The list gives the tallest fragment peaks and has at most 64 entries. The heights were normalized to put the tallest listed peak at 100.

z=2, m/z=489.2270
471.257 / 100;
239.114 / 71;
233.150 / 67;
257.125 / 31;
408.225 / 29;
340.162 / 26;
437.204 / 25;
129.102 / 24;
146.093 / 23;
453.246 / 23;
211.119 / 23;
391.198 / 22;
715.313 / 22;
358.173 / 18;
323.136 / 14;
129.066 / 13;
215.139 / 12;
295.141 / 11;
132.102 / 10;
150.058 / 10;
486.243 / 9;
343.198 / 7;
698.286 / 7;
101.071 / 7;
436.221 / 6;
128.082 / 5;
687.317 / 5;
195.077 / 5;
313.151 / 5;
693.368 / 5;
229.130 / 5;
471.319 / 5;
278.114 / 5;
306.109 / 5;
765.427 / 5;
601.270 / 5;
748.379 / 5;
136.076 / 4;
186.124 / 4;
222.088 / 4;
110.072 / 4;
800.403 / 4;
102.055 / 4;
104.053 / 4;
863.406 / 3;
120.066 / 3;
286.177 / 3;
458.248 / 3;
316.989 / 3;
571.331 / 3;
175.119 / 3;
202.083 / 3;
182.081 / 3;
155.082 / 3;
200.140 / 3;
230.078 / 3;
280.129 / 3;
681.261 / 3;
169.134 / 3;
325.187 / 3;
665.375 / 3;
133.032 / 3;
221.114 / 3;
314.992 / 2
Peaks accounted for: 104.053: immonium M, 150.058: y1, 202.083: a2, 230.078: b2, 601.270: b5, 687.317: a6, 698.286: b6-NH3, 715.313: b6, 748.379: y6, 863.406: y7
Sequences that fit: {"NDTRNNLM": "85%", "something else": "15%"}
Error: -0.2 ppm
Intensity explained: 9%
Cleavages seen: 5 of 7
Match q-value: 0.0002
Observed mass: 976.439 Da
Termini: one end was not made by the enzyme

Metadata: Material from Caenorhabditis elegans was analysed. Recorded for this sample: strain: syp-4::ha(ie29); gfp::cosa-1(meIs8); genotype: HA-tagged SYP-4, GFP-tagged COSA-1; material: meiotic nuclei from germline; time: young adult (48 hours after L1); medium: peptone-enriched nematode growth medium with E. coli OP50; treatment: bait: anti-HA antibody (SYP-4::HA); extract: anti-HA immunoprecipitation, in-gel digestion. Proteins were cut into peptides with chymotrypsin.